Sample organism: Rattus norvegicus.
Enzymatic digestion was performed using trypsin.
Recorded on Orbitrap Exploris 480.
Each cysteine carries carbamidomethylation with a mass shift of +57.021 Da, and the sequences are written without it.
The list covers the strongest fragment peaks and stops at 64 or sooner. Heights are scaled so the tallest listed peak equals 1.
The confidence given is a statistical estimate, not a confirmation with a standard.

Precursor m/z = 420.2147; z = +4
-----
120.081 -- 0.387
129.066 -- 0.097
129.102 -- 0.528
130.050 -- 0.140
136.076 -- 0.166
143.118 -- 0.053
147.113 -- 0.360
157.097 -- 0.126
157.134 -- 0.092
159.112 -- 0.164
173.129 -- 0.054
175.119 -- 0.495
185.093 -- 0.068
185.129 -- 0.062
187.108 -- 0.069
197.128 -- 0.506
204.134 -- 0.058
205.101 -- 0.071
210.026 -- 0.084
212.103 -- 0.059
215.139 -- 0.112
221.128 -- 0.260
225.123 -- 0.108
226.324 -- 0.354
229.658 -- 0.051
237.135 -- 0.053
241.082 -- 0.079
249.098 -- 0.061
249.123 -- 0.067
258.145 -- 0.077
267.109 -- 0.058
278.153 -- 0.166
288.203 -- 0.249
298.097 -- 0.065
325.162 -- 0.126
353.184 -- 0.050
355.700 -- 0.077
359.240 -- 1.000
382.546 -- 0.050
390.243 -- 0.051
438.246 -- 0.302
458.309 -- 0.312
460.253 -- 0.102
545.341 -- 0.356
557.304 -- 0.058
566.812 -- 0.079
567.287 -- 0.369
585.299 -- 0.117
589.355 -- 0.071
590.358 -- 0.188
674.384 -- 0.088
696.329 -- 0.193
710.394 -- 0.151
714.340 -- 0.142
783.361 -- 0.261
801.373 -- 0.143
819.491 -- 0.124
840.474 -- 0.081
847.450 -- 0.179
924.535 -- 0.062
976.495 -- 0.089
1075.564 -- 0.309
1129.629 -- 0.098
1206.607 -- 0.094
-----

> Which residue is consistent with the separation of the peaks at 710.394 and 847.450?
The gap equals 137.056 and corresponds to histidine (H), which has a residue mass of 137.059.

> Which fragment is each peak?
{"y1+ +K": 147.113, "y4+ +GQQ": 460.253, "y6+ +HL": 710.394, "y6++": 355.700, "y7+ +H": 847.450, "y8+ +E": 976.495, "y9+ +V": 1075.564, "y10+ +M": 1206.607, "y1-H2O+": 129.102, "y2-NH3+": 258.145, "b2-H2O+": 225.123, "b3-H2O+": 353.184, "a2+": 215.139}

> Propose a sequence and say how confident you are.
ELQTMVEHHLGQQK (99%)
Apparently also in the isolation window: EGRLEESVALR, charge 3, m/z 420.23; its peaks: y1+ 175.119, y2+ 288.203, y3+ 359.240, y4+ 458.309, y5+ 545.341, b5+ 585.299, y6+ 674.384, b6+ 714.340, b7+ 801.373, y10+ 1129.629